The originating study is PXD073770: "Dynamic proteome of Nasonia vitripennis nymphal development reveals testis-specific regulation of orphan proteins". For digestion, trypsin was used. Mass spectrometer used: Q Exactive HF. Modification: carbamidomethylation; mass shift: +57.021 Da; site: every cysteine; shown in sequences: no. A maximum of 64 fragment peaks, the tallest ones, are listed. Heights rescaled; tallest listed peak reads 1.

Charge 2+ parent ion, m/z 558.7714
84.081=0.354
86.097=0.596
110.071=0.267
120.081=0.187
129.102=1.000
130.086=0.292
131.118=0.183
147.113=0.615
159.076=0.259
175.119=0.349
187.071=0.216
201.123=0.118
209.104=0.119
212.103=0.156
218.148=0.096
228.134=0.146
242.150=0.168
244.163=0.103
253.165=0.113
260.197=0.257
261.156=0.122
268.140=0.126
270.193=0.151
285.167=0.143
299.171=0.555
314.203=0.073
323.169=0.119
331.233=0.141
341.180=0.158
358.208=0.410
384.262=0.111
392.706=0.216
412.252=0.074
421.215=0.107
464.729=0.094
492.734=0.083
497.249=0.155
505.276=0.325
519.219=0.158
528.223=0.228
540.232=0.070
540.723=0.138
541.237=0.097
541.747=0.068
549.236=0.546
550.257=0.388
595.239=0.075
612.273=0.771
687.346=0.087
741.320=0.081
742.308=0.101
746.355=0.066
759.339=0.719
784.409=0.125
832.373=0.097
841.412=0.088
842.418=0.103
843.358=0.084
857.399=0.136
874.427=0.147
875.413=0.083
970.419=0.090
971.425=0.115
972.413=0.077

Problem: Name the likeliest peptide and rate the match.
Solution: QRPDDFPNK (prob. 0.90)

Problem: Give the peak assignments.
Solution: imm(K-NH3) at 84.081; imm(F) at 120.081; y1-H2O at 129.102; y1-NH3 at 130.086; y1 at 147.113; y2 at 261.156; b2-NH3 at 268.140; b2 at 285.167; y3-NH3 at 341.180; y3 at 358.208; b4 at 497.249; y4 at 505.276; prec-NH3²⁺ at 550.257; b5 at 612.273; b6-NH3 at 742.308; b6 at 759.339